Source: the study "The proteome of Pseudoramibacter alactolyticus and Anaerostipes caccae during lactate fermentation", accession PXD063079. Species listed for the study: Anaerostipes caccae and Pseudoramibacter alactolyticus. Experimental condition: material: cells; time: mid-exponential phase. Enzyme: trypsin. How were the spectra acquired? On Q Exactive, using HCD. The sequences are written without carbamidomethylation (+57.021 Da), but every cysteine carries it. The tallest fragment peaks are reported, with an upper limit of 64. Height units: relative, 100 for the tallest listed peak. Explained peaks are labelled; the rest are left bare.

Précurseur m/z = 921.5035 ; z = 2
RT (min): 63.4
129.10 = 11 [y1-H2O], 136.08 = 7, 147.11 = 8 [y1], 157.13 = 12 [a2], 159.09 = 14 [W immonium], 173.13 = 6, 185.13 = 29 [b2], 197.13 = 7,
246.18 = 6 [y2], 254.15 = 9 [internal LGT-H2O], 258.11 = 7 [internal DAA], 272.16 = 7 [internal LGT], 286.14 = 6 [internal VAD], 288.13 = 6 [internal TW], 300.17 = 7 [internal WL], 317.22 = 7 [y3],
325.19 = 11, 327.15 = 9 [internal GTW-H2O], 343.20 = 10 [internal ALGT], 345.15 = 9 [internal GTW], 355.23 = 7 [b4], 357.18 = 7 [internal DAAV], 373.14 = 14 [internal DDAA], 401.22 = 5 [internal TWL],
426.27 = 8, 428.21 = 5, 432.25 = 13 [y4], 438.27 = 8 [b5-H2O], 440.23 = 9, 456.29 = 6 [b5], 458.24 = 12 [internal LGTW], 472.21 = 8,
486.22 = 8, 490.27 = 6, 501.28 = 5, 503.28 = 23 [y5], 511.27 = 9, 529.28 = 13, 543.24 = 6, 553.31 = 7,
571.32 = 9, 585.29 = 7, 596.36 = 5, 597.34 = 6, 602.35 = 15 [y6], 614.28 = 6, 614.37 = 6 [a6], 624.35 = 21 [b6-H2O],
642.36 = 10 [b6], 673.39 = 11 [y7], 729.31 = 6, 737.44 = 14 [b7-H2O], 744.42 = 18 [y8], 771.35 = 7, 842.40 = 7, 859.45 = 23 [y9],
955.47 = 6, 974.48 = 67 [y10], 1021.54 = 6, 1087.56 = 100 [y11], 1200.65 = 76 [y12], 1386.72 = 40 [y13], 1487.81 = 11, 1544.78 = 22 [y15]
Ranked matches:
1) LALGTWLIDDAAVADAVK [0.99]
Chemical formula: C84H136N20O26 | Matched intensity: 78% | Bond coverage: 16 of 17 | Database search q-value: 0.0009 | Protein match: Oxidoreductase, aldo/keto reductase family protein (HMP0721_2386, E6MK50) | Protein's organism: Pseudoramibacter alactolyticus | Measured neutral mass: 1840.992 Da | Order taken from the database: L1-A2